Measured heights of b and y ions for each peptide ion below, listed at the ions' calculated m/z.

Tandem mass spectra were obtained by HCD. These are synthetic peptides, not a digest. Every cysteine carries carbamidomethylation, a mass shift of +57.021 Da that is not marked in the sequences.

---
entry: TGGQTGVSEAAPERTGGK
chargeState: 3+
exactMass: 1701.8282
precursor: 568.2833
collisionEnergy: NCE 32
mzs: [131.081, 147.113, 159.076, 204.134, 216.098, 344.156, 372.704, 408.222, 443.741, 445.204, 508.262, 551.778, 601.312, 629.823, 671.323, 680.347, 744.400, 772.887, 801.398, 815.437, 886.474, 1015.517, 1102.549]
intensities: [16, 4, 42, 3, 11, 20, 37, 11, 7, 4, 5, 49, 22, 57, 12, 90, 100, 45, 35, 32, 37, 7, 14]
ion: ["y3^2", "y1", "b2", "y2", "b3", "b4", "y7^2", "y8^2", "y9^2", "b5", "y10^2", "y11^2", "y12^2", "y13^2", "b14^2", "y14^2", "y7", "y16^2", "y17^2", "y8", "y9", "y10", "y11"]

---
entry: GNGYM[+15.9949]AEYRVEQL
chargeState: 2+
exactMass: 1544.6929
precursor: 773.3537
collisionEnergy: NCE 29
mzs: [132.102, 172.072, 229.093, 260.160, 389.203, 392.156, 539.192, 577.779, 610.229, 643.777, 644.373, 659.311, 707.806, 807.436, 936.479, 1007.516, 1058.436, 1154.551, 1157.504, 1286.547, 1317.614, 1374.636]
intensities: [5, 13, 20, 19, 3, 7, 4, 5, 3, 3, 26, 6, 4, 57, 43, 100, 9, 58, 10, 24, 5, 8]
ion: ["y1", "b2", "b3", "y2", "y3", "b4", "b5", "y9^2", "b6", "b11^2", "y5", "y10^2", "b12^2", "y6", "y7", "y8", "b9", "y9", "b10", "b11", "y10", "y11"]

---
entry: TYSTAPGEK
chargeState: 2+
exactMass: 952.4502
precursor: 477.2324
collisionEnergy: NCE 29
mzs: [147.113, 265.118, 276.155, 352.150, 430.230, 501.267, 602.314, 689.346, 852.410]
intensities: [14, 21, 1, 2, 46, 12, 10, 100, 7]
ion: ["y1", "b2", "y2", "b3", "y4", "y5", "y6", "y7", "y8"]